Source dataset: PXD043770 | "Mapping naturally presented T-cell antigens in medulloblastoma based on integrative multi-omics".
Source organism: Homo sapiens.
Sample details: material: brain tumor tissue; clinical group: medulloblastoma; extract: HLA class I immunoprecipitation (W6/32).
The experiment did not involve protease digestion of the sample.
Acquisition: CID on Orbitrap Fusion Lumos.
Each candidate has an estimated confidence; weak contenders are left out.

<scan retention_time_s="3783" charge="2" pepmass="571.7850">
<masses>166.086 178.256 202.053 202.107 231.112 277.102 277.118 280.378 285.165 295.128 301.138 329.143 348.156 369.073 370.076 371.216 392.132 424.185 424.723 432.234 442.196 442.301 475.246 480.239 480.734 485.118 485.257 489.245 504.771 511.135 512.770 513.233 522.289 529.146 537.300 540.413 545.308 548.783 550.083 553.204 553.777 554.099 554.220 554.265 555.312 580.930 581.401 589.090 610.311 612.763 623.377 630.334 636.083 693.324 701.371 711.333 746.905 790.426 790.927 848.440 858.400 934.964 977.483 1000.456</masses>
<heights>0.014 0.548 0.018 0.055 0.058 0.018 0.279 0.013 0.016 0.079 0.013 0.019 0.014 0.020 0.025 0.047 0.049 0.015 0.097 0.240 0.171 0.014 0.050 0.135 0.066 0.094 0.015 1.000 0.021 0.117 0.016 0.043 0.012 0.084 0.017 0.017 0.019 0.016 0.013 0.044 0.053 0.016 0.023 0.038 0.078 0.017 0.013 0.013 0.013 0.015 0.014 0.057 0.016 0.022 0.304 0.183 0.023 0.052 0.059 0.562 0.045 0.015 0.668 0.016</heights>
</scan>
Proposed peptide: RQFPTAFEF
Match probability: 0.99
Runners-up: -
Mods: none
Chemical formula: C55H75N13O14
Monoisotopic mass: 1141.5556 Da
Mass error: -0.2 ppm
Cleavages seen: 6 of 8
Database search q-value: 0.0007
Protein's organism: Homo sapiens
Fragment assignments: 166.09 y1 | 295.13 y2 | 442.20 y3 | 513.23 y4 | 711.33 y6 | 858.40 y7 | 285.17 b2 | 432.23 b3 | 630.33 b5 | 701.37 b6 | 848.44 b7 | 424.72 b7^2 | 977.48 b8 | 489.25 b8^2 | 277.12 y2-H2O | 424.19 y3-H2O | 693.32 y6-H2O | 480.24 b8-H2O^2 | 480.73 b8-NH3^2 | 348.16 int(AFE)